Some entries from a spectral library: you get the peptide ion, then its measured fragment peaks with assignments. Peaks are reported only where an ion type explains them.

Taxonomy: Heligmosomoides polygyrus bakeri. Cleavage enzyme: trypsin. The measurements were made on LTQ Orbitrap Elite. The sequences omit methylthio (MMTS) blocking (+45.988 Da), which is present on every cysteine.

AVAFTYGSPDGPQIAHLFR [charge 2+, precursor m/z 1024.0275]
120.080 5 Imm-F
143.117 6 a2
171.112 14 b2
175.119 8 y1
219.112 4 internal AF
242.150 34 b3
302.151 6 internal AFT-18
320.161 8 internal AFT
322.182 14 y2
361.223 11 a4
389.218 10 b4
435.269 12 y3
472.256 10 b5-18
490.267 11 b5
572.332 16 y4
625.836 16 y11^2+
635.319 8 b6-18
643.370 21 y5
669.353 5 y12^2+
697.857 5 y13^2+
779.388 21 y14^2+
797.387 6 b8
829.921 14 y15^2+
903.452 17 y16^2+
929.971 6 y17-18^2+
938.975 18 y17^2+
981.570 11 y8
1015.018 22 precursor-18^2+
1038.585 53 y9
1153.619 6 y10
1250.664 100 y11
1337.696 25 y12
1394.717 68 y13
1557.782 31 y14
1658.826 19 y15
How sure: 0.99